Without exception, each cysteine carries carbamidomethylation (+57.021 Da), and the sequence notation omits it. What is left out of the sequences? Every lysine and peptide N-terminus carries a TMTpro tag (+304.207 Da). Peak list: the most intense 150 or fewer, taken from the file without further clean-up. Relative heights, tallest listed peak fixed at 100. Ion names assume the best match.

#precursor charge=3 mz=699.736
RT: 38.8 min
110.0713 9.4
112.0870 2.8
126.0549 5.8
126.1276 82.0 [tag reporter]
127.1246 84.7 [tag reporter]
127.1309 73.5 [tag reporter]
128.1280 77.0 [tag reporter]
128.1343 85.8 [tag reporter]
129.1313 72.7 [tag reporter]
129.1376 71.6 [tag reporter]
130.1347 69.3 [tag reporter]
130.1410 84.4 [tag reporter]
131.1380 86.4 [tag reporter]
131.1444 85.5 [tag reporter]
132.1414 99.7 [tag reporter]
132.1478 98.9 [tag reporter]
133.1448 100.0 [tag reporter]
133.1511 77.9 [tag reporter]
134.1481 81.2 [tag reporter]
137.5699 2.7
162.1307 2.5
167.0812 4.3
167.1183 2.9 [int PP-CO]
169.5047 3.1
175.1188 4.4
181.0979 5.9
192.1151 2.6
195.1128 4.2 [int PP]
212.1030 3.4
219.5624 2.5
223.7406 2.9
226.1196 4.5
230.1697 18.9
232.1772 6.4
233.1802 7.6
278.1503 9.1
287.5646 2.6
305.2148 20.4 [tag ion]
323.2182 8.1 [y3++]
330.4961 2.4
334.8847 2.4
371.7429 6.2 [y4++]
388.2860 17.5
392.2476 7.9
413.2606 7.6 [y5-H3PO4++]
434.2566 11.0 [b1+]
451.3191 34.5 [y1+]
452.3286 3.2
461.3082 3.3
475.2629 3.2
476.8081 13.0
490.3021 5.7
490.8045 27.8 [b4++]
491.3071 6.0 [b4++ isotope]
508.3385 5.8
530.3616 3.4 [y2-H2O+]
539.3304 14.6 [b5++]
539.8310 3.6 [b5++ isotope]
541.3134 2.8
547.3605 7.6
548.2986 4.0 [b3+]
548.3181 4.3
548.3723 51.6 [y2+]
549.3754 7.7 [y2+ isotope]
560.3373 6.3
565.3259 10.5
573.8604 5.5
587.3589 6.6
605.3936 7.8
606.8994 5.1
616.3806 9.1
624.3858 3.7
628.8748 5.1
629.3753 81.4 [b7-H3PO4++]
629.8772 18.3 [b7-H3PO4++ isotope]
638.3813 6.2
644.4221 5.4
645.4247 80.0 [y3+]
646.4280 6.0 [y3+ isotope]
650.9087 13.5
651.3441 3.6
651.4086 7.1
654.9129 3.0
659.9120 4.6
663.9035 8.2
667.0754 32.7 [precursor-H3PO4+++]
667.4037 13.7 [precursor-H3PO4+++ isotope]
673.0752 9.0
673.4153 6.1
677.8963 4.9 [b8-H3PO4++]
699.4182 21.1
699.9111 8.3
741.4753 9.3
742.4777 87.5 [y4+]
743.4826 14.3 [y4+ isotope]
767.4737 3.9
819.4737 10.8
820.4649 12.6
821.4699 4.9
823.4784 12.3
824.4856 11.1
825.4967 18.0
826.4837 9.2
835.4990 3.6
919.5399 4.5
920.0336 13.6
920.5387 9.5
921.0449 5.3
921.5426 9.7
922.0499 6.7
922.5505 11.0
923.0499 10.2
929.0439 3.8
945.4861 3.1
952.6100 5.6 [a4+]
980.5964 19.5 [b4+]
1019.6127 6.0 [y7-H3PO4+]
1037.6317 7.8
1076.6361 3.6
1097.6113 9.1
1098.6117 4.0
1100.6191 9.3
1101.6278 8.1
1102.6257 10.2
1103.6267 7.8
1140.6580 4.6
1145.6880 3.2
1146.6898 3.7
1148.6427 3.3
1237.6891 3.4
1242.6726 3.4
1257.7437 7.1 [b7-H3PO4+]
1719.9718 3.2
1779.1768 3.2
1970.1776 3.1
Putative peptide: EGGKPPT[Phospho]PPPK
Probability correct: 99%
Also possible: none
PTMs: phosphorylation on T7
Chemical formula: C74[13C]21H157N16[15N]6O27P
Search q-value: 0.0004
Protein's organism: Homo sapiens
Neutral mass: 2096.186 Da
Order taken from the database: P6-T7

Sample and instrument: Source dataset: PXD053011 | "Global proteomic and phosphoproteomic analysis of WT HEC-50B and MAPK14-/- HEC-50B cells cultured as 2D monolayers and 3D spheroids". The sample analysed here came from Homo sapiens. Sample details: strain: HEC-50B; material: cells; time: 12 days culture; extract: phosphopeptides (Fe-NTA enrichment); mixed conditions: wild type and MAPK14 knockout, 2D monolayer and 3D spheroid; fraction: 2. The proteins had been digested by trypsin. Data were collected with HCD fragmentation on Orbitrap Exploris 480.